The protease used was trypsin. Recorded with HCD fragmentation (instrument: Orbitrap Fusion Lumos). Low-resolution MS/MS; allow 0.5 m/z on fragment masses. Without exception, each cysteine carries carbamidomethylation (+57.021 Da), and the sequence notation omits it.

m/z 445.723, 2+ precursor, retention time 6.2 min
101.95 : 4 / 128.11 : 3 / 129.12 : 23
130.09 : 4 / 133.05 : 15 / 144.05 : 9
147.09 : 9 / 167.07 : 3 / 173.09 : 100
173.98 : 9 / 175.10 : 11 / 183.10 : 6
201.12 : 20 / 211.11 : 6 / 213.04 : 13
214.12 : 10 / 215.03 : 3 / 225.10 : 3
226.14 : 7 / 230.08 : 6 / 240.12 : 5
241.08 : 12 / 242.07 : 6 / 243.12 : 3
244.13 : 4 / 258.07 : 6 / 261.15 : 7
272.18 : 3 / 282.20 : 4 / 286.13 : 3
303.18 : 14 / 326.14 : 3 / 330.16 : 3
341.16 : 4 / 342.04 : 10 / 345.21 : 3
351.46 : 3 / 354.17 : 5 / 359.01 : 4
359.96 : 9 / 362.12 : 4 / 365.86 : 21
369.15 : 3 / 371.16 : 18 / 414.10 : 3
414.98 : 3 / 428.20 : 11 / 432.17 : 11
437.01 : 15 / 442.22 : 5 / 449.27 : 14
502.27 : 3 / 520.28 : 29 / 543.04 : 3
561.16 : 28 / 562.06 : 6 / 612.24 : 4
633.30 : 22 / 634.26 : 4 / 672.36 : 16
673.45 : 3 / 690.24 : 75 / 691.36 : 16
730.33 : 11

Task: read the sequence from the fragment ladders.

With m/z 445.723 and charge 2+, the precursor has a neutral mass of 889.431 Da.

Beginning at water plus a proton (19.018), read the y ions from the C-terminus:
y1 147.09: +128.07 = K/Q
y2 261.15: +114.06 = N
y3 362.12: +100.97 = T
y4 449.27: +87.15 = S
y5 520.28: +71.01 = A
y6 633.30: +113.02 = L/I
y7 730.33: +97.03 = P
Taking the last y ion from MH+ leaves 160.11 = C(+57.02)

b series, read from the N-terminus, starting from a proton (1.007):
b2 258.07: +257.06 = a gap (could be A + W, or C(+57.02) + P, or E + K/Q, or R + T, in either order)
b3 371.16: +113.09 = L/I
b4 442.22: +71.06 = A

It matches CPLASTNK, which is 889.433 Da by calculation. The steps do not tell L from I or K from Q, so the letters chosen there are not shown by the ladders.

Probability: 99%
Peak assignments: 129.12: y1-H2O, 133.05: a1, 147.09: y1, 225.10: y4²⁺, 230.08: a2, 240.12: b2-H2O, 244.13: y2-NH3, 258.07: b2, 261.15: y2, 345.21: y3-NH3, 362.12: y3, 365.86: y7²⁺, 371.16: b3, 432.17: y4-NH3, 442.22: b4, 449.27: y4, 502.27: y5-H2O, 520.28: y5, 612.24: b6-H2O, 633.30: y6, 634.26: y6 iso1, 730.33: y7